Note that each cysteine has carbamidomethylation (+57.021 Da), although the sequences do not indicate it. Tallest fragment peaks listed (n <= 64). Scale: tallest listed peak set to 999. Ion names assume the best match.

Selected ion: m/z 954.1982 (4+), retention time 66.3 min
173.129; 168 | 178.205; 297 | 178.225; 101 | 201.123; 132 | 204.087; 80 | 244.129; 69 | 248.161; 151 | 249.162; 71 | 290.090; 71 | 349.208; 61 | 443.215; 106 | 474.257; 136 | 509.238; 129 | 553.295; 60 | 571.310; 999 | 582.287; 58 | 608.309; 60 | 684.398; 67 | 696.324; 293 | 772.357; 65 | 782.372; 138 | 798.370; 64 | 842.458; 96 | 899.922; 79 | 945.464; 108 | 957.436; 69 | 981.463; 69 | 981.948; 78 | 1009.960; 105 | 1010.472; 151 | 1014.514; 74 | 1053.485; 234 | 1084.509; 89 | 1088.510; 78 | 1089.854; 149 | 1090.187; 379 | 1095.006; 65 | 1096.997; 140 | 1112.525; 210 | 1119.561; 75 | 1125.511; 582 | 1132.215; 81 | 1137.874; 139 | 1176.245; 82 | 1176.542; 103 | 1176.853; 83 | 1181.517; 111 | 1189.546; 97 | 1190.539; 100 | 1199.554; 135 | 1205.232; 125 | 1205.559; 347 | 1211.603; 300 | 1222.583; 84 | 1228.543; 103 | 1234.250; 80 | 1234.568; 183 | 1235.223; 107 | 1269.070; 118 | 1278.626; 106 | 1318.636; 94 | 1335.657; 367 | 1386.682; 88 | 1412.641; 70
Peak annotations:
a2+ 173.129
b2+ 201.123
y2+ 248.161
y3+ 349.208
y4+ 509.238
y5+ 608.309
y7+ 782.372
y16++ 899.922
y17++ 981.463
y18++ 1009.960
b10+ 1014.514
y19++ 1053.485
y30+++ 1089.854
y30+++ isotope 1090.187
y20++ 1096.997
y21++ 1125.511
y32+++ 1137.874
y22++ 1189.546
y34+++ 1205.232
y34+++ isotope 1205.559
y35+++ 1234.250
b12+ 1278.626
b13-NH3+ 1318.636
b13+ 1335.657
Suggested sequence: LSSDGSPTRITYGTQGSSGYSLRLCNTGDSSVCTTK (0.99)
Modified residues: only the fixed ones
Elemental formula: C155H253N47O61S2
Calculated mass: 3812.7581 Da
Precursor mass error: +1.5 ppm
Explained intensity: 43%
Bonds covered: 19 of 35

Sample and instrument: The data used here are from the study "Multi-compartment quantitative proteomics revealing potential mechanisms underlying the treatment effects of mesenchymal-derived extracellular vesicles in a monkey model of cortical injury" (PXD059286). The biological material was derived from Macaca mulatta. Experimental condition: material: depleted plasma; health: cortical injury of primary motor cortex; time: 14 days after injury (before second infusion). Digest: trypsin. Instrument: Orbitrap Fusion Lumos (fragmentation by HCD).